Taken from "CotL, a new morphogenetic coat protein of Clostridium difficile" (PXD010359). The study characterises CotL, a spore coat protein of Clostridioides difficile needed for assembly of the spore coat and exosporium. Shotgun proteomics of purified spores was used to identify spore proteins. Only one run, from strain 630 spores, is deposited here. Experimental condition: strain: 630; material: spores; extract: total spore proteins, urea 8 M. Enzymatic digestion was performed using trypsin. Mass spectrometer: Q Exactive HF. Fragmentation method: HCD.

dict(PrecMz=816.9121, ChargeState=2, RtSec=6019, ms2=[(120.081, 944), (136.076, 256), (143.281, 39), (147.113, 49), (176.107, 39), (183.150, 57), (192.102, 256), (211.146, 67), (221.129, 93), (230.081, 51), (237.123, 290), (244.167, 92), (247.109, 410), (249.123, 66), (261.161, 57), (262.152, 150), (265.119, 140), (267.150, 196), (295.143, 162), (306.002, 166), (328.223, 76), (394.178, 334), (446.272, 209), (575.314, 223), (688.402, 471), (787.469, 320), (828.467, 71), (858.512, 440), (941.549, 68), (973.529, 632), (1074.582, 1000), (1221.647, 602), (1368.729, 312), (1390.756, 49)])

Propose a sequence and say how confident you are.
YTFFTDAVLEAISR [0.90]

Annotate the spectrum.
120.08 imm. F
136.08 imm. Y
221.13 int(TF-CO)
237.12 a2+
247.11 b2-H2O+
249.12 int(TF)
262.15 y2+
265.12 b2+
267.15 int(FF-CO)
295.14 int(FF)
394.18 b3-H2O+
446.27 y4+
575.31 y5+
688.40 y6+
787.47 y7+
858.51 y8+
973.53 y9+
1074.58 y10+
1221.65 y11+
1368.73 y12+

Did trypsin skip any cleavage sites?
No missed cleavages.

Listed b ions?
b2.